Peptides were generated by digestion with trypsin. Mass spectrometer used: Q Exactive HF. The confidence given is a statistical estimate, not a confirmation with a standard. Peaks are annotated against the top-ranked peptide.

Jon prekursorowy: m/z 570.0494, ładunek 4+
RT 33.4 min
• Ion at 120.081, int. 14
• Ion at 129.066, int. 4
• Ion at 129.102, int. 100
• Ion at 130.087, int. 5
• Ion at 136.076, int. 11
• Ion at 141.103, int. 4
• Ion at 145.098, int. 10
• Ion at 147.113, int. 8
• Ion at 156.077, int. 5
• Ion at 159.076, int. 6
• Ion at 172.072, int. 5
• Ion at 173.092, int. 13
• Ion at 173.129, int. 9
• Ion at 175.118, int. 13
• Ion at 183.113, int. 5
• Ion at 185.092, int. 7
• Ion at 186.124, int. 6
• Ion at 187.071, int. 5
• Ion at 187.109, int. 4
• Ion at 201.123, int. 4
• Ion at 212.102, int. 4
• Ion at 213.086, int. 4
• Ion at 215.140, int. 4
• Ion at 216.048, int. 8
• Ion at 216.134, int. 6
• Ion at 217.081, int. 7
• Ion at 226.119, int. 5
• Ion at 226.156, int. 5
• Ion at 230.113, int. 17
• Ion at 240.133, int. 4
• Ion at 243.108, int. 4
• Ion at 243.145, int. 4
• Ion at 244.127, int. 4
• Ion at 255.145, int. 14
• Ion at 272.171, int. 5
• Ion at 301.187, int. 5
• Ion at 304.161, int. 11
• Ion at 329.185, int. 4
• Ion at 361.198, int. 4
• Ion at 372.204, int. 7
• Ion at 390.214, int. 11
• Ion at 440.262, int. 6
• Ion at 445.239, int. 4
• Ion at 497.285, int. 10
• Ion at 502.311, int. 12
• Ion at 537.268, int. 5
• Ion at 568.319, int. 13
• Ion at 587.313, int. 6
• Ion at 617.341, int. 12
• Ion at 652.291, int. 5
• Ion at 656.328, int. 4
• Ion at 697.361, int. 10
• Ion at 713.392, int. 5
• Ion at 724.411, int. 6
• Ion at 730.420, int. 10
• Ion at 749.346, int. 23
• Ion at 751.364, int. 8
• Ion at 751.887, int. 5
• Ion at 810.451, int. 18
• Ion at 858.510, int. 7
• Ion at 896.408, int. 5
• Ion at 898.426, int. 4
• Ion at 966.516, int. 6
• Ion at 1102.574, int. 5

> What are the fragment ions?
175.118 -> y1; 216.134 -> b2; 243.145 -> y4-NH3(2+); 445.239 -> b5; 502.311 -> y4; 587.313 -> y10(2+); 617.341 -> y5; 656.328 -> b7-H2O; 713.392 -> y6-NH3; 730.420 -> y6; 751.887 -> y13(2+); 858.510 -> y7; 1102.574 -> y9

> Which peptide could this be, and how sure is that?
1. SKSAAQTTSELADEKLDKQAR, 99%